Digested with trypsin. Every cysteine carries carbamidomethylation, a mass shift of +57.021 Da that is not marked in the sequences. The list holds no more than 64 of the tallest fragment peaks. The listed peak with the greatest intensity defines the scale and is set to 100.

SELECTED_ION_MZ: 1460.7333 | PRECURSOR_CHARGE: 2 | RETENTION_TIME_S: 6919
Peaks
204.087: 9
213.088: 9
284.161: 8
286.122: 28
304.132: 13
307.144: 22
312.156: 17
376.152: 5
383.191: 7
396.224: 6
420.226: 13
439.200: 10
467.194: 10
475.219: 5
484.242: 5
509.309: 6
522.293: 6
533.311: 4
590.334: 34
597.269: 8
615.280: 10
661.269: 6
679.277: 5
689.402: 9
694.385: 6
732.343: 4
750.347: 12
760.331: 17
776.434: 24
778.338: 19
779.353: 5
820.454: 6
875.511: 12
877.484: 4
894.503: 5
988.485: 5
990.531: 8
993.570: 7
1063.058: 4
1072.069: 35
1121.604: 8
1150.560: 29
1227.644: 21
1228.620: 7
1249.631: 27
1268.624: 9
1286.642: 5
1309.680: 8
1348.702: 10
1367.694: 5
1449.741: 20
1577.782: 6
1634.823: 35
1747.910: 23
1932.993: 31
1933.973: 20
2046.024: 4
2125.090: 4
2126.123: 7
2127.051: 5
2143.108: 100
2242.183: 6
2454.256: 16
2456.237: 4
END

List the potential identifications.
ATMYPDVPIGQLGQTVVCDVSVGLICK
Match probability: 99%
Also possible: nothing close

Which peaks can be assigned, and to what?
2143.108: y20
1072.069: y20^2
1634.823: y15
590.334: y5
1932.993: y18
1150.560: y10
286.122: b3-H2O
1249.631: y11
776.434: y7
1747.910: y16
307.144: y2
1227.644: y23^2
1449.741: y13
778.338: b7
760.331: b7-H2O
312.156: internal-PDV
2454.256: y23
304.132: b3
420.226: y3
750.347: a7
875.511: y8
467.194: b4
439.200: a4
1348.702: y12
689.402: y6
1268.624: b12-H2O
213.088: internal-PD
1121.604: y21^2
990.531: y9
2126.123: y20-NH3
509.309: internal-PIGQL
396.224: internal-PIGQ
522.293: internal-PDVPI
661.269: b6-H2O
2242.183: y21
679.277: b6
988.485: b9
1286.642: b12
376.152: internal-YPD
2127.051: b20-H2O
475.219: internal-YPDV
2125.090: y20-H2O
1063.058: y20-H2O^2
533.311: y4